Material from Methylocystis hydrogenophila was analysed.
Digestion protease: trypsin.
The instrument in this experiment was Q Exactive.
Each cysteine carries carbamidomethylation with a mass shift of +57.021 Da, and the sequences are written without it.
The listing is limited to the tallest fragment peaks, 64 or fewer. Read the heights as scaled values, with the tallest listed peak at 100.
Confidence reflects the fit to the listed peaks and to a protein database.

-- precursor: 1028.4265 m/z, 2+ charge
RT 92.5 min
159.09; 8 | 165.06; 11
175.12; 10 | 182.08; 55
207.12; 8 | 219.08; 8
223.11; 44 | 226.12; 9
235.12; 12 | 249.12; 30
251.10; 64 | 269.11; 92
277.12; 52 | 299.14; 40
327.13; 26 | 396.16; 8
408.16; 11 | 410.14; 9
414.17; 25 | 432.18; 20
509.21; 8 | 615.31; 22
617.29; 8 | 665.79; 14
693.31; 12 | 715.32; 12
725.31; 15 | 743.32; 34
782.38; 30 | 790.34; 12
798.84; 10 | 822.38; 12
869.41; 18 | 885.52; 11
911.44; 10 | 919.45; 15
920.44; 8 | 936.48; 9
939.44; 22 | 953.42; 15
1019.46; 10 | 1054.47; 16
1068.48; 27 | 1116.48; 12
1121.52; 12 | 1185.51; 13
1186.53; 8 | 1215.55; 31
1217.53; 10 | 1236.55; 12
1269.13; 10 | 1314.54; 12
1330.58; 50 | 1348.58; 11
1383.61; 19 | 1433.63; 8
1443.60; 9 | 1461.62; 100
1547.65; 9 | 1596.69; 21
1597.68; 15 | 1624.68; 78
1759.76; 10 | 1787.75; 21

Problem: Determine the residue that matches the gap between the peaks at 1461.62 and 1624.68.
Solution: gap=163.06; residue=tyrosine (Y); residue mass=163.06

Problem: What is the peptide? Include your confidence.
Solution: FEMTPHPVEFDMYYSY
Probability correct: 0.99
Close rivals: none in contention

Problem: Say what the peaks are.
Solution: 1461.62 b12, 269.11 y2, 1624.68 b13, 251.10 y2-H2O, 182.08 y1, 277.12 b2, 1330.58 b11, 299.14 int(YY-CO), 743.32 b6, 1215.55 b10, 249.12 a2, 1068.48 b9, 327.13 int(YY), 414.17 y3-H2O, 939.44 b8, 1787.75 b14, 1596.69 a13, 432.18 y3, 725.31 b6-H2O, 665.79 b11²⁺, 235.12 int(PH), 715.32 a6, 408.16 b3, 1759.76 a14, 911.44 a8, 1547.65 y12, 410.14 int(DMY), 1443.60 b12-H2O, 509.21 b4, 1433.63 a12, 207.12 int(PH-CO)